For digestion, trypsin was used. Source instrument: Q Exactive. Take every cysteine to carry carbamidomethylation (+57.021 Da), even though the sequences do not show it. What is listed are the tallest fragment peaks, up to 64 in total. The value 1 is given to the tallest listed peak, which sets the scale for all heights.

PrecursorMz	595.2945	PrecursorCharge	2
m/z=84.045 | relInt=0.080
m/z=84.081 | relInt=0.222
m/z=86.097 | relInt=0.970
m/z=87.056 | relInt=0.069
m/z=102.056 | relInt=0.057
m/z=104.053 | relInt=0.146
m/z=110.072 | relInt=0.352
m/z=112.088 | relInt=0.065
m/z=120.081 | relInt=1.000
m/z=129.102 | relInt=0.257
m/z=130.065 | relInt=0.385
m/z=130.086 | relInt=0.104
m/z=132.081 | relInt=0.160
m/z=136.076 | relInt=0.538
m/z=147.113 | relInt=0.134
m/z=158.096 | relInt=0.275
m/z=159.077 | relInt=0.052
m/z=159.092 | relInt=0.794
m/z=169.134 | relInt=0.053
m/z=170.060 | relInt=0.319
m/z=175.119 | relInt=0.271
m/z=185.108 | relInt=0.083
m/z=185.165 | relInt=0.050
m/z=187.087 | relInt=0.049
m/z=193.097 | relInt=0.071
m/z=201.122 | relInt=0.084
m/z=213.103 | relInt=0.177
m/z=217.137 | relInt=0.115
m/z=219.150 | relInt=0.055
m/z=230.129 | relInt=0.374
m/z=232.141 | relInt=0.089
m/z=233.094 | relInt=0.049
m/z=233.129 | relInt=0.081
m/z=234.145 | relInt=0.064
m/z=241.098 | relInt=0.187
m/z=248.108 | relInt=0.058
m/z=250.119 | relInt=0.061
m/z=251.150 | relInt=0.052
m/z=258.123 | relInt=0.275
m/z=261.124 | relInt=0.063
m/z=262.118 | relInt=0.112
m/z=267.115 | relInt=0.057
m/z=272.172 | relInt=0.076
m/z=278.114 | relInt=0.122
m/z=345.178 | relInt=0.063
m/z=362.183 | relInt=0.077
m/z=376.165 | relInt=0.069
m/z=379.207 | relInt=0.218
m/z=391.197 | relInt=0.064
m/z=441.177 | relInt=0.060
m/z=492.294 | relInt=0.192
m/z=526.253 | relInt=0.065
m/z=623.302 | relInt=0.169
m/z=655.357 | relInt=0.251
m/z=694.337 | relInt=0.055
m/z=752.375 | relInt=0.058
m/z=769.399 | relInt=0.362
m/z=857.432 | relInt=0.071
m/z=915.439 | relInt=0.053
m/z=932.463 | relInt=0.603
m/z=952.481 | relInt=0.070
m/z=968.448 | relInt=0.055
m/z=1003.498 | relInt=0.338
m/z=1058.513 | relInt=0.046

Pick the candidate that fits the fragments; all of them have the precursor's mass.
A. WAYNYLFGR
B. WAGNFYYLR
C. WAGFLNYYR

Option A, WAYNYLFGR.

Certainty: secure
What each peak is:
86.10: imm(L/I)
87.06: imm(N)
112.09: imm(R-NH3)
120.08: imm(F)
136.08: imm(Y)
159.09: imm(W)
175.12: y1
230.13: a2
232.14: y2
250.12: int(YN-CO)
258.12: b2
278.11: int(YN)
362.18: y3-NH3
379.21: y3
391.20: int(NYL)
441.18: int(YNY)
492.29: y4
655.36: y5
752.38: y6-NH3
769.40: y6
915.44: y7-NH3
932.46: y7
1003.50: y8